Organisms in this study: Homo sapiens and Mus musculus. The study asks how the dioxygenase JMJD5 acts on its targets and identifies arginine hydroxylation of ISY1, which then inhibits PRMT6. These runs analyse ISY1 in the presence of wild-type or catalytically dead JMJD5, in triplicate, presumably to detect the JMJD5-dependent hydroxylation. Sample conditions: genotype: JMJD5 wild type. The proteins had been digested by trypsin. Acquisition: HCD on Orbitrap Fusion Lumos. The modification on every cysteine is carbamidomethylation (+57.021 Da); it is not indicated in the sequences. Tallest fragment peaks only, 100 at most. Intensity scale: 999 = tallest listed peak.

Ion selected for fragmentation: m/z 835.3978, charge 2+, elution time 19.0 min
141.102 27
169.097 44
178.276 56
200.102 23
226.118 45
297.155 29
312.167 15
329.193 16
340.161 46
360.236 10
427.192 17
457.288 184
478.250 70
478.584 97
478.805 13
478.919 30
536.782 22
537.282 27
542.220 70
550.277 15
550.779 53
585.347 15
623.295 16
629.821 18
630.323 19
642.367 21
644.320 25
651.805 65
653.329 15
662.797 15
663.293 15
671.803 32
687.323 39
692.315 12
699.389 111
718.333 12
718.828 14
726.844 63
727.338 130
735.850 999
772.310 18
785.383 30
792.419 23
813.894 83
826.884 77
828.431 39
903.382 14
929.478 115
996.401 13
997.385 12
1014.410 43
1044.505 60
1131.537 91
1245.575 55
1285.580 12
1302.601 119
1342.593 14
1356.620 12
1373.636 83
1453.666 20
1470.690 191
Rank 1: [+43.0058]-GVPAGNSDTEGGQPGRK, high
Mods: carbamylation on the N-terminus
Theoretical neutral mass: 1668.7816 Da
Mass error: -0.3 ppm
Cleavages seen: 14 of 16
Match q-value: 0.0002
Organism: Homo sapiens
Observed mass: 1668.781 Da
Stretches of unproven order: G15-K17
Fragment ions:
m/z 141.102: int. PA-CO
m/z 169.097: int. PA
m/z 200.102: b2
m/z 226.118: int. QP
m/z 297.155: b3
m/z 340.161: int. PAGN
m/z 360.236: y3
m/z 427.192: int. PAGNS
m/z 457.288: y4
m/z 542.220: int. PAGNSD
m/z 585.347: y5
m/z 623.295: y12 2+
m/z 642.367: y6
m/z 651.805: y13 2+
m/z 687.323: y14 2+
m/z 699.389: y7
m/z 726.844: y15-H2O 2+
m/z 727.338: y15-NH3 2+
m/z 735.850: y15 2+
m/z 785.383: y16 2+
m/z 826.884: precursor-NH3 2+
m/z 828.431: y8
m/z 929.478: y9
m/z 1044.505: y10
m/z 1131.537: y11
m/z 1245.575: y12
m/z 1285.580: y13-NH3
m/z 1302.601: y13
m/z 1356.620: y14-NH3
m/z 1373.636: y14
m/z 1453.666: y15-NH3
m/z 1470.690: y15